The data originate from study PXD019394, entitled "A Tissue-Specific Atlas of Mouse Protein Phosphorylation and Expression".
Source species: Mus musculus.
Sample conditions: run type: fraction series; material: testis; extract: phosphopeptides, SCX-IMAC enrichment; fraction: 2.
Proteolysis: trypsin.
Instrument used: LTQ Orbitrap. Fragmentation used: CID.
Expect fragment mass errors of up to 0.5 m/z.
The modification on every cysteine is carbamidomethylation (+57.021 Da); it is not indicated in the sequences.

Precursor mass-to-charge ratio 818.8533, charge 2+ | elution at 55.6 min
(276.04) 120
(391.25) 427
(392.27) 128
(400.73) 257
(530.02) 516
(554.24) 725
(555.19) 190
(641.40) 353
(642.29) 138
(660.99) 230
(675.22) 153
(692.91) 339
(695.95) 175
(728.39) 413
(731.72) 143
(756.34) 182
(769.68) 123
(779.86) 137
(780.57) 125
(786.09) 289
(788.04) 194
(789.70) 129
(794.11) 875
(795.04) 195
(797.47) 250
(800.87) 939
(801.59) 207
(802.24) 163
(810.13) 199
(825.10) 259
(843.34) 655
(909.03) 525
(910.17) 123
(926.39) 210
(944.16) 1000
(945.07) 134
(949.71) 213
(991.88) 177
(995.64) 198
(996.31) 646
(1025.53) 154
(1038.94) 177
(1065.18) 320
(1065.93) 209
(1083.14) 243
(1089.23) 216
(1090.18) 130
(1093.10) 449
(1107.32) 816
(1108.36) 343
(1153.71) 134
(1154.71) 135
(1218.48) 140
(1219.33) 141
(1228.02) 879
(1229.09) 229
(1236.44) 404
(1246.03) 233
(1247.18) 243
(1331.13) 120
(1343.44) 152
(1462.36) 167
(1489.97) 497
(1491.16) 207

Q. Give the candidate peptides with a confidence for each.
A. (carb)-MLLEYTDSSYDEK (0.90)

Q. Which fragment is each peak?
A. 276.04 -> y_2, 391.25 -> y_3, 641.40 -> y_5, 728.39 -> y_6, 843.34 -> y_7, 944.16 -> y_8, 1107.32 -> y_9, 1236.44 -> y_10, 1462.36 -> y_12, 731.72 -> y_12²⁺, 530.02 -> b_4, 692.91 -> b_5, 794.11 -> b_6, 909.03 -> b_7, 996.31 -> b_8, 1089.23 -> y_9-H2O, 1219.33 -> y_10-NH3, 1343.44 -> b_11-H2O, 554.24 -> y_4 or y_9²⁺, 675.22 -> b_5-H2O or y_11²⁺, 1218.48 -> a_10 or y_10-H2O, 392.27 -> y_3+i, 642.29 -> y_5+i, 795.04 -> b_6+i, 910.17 -> b_7+i, 945.07 -> y_8+i, 1090.18 -> y_9-H2O+i, 1108.36 -> y_9+i

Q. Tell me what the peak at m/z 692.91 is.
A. At m/z 692.91: b_5, corresponding to the first 5 residues (MLLEY), charge 1+.

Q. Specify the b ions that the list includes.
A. b4, b5, b6, b7 and b8.

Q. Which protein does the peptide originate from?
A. Glutathione S-transferase Mu 1 (Gstm1, P10649), residues 19 to 31.